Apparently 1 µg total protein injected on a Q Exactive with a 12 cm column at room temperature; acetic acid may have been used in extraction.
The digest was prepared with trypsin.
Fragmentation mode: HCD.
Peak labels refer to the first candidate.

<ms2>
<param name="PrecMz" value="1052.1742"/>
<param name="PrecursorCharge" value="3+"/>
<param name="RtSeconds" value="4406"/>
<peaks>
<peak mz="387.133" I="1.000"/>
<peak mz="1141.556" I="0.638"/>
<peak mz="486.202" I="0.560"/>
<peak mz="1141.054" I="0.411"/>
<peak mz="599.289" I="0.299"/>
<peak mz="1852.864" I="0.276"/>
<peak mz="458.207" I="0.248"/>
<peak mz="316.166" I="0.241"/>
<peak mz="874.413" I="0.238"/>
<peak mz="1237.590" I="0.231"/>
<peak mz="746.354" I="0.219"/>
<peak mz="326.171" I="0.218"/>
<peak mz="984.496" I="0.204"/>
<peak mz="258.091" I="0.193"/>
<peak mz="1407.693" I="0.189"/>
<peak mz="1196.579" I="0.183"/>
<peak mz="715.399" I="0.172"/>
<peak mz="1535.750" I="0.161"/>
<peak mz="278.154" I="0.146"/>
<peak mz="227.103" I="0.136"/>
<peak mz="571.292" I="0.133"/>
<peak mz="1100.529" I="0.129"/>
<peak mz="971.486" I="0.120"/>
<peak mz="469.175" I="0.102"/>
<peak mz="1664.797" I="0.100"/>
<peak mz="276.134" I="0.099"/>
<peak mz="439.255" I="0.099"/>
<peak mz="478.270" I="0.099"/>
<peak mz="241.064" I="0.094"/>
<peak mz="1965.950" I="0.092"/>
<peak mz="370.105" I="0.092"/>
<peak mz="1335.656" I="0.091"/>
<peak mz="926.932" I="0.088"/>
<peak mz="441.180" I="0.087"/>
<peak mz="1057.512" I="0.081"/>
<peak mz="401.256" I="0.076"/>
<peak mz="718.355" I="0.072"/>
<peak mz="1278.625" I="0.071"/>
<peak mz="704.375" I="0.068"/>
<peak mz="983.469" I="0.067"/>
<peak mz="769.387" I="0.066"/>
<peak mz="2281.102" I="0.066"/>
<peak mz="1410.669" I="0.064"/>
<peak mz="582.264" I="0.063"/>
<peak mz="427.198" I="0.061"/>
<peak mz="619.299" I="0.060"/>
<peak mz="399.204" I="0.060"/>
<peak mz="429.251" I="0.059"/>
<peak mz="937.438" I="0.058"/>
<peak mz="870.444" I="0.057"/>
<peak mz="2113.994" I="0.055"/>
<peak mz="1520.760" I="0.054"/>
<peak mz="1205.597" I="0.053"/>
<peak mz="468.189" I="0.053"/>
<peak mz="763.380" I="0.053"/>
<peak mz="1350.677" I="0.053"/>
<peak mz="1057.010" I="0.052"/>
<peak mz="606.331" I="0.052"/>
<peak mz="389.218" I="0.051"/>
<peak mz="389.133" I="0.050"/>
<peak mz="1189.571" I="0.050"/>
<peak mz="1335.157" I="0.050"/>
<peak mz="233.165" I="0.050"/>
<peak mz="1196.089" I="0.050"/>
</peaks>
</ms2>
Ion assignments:
| m/z | ion |
|---|---|
| 278.154 | y2 |
| 478.270 | y4 |
| 606.331 | y5 |
| 769.387 | y6 |
| 870.444 | y7 |
| 971.486 | y8 |
| 1100.529 | y9 |
| 1237.590 | y10 |
| 619.299 | y10^2+ |
| 1350.677 | y11 |
| 1407.693 | y12 |
| 1535.750 | y14 |
| 1664.797 | y15 |
| 1852.864 | y17 |
| 926.932 | y17^2+ |
| 1965.950 | y18 |
| 983.469 | y18^2+ |
| 1057.010 | y19^2+ |
| 2281.102 | y21 |
| 1141.054 | y21^2+ |
| 1278.625 | y23^2+ |
| 1335.157 | y24^2+ |
| 258.091 | b2 |
| 387.133 | b3 |
| 486.202 | b4 |
| 599.289 | b5 |
| 746.354 | b6 |
| 874.413 | b7 |
| 1189.571 | b10 |
| 1196.089 | y22-H2O^2+ |
| 1196.579 | y22-NH3^2+ |
| 468.189 | b4-H2O |
| 458.207 | a4 |
| 571.292 | a5 |
| 718.355 | a6 |
| 227.103 | int PE |
| 276.134 | int FQ |
| 316.166 | int PAF |
| 326.171 | int PEV |
| 389.218 | int LFQ |
| 429.251 | int PAFI |
| 439.255 | int PEVL |
| 1057.512 | y19^2+ isotope |
| 1141.556 | y21^2+ isotope |
| 1335.656 | y24^2+ isotope |
Top hit: C[+57.0215]PEVLFQPAFIGMEGAGIHETTYQSIMK (confidence 0.99)
Modifications: carbamidomethylation on C1
Molecular formula: C141H216N34O42S3
Matched intensity: 83%
Bond coverage: 21 of 27